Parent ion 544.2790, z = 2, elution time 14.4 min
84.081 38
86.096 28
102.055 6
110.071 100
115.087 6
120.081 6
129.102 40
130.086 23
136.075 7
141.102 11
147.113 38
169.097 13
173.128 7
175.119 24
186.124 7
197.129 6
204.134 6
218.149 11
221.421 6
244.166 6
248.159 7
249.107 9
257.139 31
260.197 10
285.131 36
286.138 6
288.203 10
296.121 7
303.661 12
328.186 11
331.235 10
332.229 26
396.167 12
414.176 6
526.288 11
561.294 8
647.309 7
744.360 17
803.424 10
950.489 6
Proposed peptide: HFELGGDK[Carbamidomethyl]K
Estimated probability: 0.75
Close rivals: something unlisted [0.25]
Ions assigned: immonium K-NH3 = 84.081; immonium L/I = 86.096; immonium E = 102.055; immonium H = 110.071; immonium F = 120.081; y1-H2O+ = 129.102; y1-NH3+ = 130.086; y1+ = 147.113; a2+ = 257.139; b2+ = 285.131; y2+ = 332.229; b3-H2O+ = 396.167; b3+ = 414.176; y5+ = 561.294; y7+ = 803.424; y8+ = 950.489

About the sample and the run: Organisms in this study: Caenorhabditis elegans and Homo sapiens. Proteins were cut into peptides with trypsin. Spectra were acquired by HCD fragmentation; the instrument was Q Exactive HF.